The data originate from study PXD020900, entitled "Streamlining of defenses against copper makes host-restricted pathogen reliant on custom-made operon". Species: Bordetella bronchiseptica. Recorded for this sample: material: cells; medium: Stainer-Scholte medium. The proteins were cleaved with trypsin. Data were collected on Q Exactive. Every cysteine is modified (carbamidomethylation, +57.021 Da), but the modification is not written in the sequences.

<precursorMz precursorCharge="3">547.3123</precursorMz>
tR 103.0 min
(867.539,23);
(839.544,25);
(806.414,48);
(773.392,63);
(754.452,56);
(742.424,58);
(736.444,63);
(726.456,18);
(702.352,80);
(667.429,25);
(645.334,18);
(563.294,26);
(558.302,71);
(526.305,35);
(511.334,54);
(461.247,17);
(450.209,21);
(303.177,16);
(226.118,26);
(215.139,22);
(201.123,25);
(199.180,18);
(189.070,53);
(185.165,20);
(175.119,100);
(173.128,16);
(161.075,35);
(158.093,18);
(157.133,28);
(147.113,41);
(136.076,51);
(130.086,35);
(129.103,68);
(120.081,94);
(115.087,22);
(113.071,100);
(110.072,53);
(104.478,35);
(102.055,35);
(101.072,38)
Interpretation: RIIQVGSLAGSPTANR
Assignment confidence: very high
Alternatives: none found
Modified residues: none
Elemental formula: C69H122N24O22
Calculated monoisotopic mass: 1638.9166 Da
Mass error: -0.9 ppm
Explained intensity: 43%
Backbone bonds with an ion: 10 of 15
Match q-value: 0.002
Protein: 4-phosphoerythronate dehydrogenase (pdxB_5, A0ABR4RCS5)
Protein positions: 6-21
Neutral mass: 1638.915 Da
Termini: one end was not made by the enzyme
Peaks accounted for: 175.119: y_1, 461.247: y_4, 558.302: y_5, 645.334: y_6, 702.352: y_7, 773.392: y_8, 742.424: y_15^2+, 511.334: b_4, 667.429: b_6, 754.452: b_7, 867.539: b_8, 158.093: y_1-NH3, 736.444: b_7-H2O, 839.544: a_8, 101.072: imm Q